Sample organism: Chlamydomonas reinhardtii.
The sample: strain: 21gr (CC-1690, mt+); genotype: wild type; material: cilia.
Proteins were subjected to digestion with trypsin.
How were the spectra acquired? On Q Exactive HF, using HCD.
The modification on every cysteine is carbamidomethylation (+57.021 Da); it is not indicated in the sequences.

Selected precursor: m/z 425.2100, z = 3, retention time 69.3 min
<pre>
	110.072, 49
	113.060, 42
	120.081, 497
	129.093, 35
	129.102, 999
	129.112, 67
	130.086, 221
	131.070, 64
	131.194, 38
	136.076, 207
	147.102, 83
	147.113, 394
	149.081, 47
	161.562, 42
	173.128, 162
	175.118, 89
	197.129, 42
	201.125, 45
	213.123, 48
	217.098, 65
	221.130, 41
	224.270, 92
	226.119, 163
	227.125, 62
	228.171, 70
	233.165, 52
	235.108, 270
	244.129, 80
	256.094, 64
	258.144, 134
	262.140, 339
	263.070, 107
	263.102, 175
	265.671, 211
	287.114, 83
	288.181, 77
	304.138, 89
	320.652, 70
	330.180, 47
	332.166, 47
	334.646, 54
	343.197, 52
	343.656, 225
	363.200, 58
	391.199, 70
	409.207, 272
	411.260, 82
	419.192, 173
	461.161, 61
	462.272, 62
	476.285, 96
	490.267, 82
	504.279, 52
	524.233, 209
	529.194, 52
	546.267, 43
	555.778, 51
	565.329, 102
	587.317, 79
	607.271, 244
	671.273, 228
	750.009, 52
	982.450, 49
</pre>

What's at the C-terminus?
K (lysine).

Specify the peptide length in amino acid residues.
Peptide length = 10 residues.

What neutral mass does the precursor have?
Using (m/z − 1.00728) × 3, the mass is 1272.608 Da.

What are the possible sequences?
VKDFIM[Oxidation]DFDK [99%]

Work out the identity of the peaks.
y1-H2O at 129.10, imm F at 120.08, y1 at 147.11, y2 at 262.14, y3 at 409.21, y5-CH4SO at 607.27, y5 at 671.27, y1-NH3 at 130.09, y4 at 524.23, b4 at 490.27, y2-H2O at 244.13, y3-H2O at 391.20, b2 at 228.17, a4 at 462.27, b3 at 343.20, int KDFI at 504.28, y8-CH4SO at 982.45

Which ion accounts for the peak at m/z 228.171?
The annotation at m/z 228.171 is b2, which stands for the first 2 residues (VK), charge 1+.

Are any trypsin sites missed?
It contains 1, located after K2.